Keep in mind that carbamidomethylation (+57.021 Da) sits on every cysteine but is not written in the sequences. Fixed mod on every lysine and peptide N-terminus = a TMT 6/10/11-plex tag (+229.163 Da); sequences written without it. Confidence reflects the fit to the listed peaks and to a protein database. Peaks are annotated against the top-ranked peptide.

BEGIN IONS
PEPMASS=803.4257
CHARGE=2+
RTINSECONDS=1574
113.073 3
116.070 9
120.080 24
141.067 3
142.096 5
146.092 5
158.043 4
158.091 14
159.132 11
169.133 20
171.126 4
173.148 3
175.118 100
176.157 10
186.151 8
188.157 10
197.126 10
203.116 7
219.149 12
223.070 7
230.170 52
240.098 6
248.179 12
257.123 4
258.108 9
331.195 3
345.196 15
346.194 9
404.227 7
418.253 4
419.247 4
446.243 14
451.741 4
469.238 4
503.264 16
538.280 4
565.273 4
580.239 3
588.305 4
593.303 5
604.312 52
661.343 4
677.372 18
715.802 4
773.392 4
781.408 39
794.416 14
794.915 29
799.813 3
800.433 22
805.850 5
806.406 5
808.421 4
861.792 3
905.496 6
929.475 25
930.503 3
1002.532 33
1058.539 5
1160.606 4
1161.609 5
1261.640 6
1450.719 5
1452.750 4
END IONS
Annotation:
immonium F: 120.08
y1-17: 158.09
internal PV-28: 169.13
y1: 175.12
internal PV: 197.13
whole tag: 230.17
internal EQ-18: 240.10
internal QQ: 257.12
internal EQ: 258.11
b1: 345.20
y3-17: 404.23
a2: 418.25
b2: 446.24
b3: 503.26
b4: 604.31
y5: 677.37
parent-18^2+: 794.42
parent-17^2+: 794.92
b6: 800.43
y6: 806.41
b7: 929.48
y8: 1002.53
y10: 1160.61
y10 isotope: 1161.61
y11: 1261.64
Call: DTGTPVEQQFVR
Probability correct: 0.99
Chemical formula: C67[13C]4H113N18[15N]O23
Calculated mass: 1604.8361 Da
Explained intensity: 67%
Backbone bonds with an ion: 7 of 11
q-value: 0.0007
Neutral mass: 1604.837 Da
Order not fixed by the main ion series: P5-V6, Q8-V11

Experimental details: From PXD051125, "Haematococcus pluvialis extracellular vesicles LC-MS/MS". EVs isolated from culture medium; proteins extracted with an exosome protein kit, reduced with DTT, alkylated with iodoacetamide, trypsin digested, C18 desalted, TMT labelled, HPLC fractionated, LC-MS/MS, MaxQuant. The digesting enzyme was trypsin.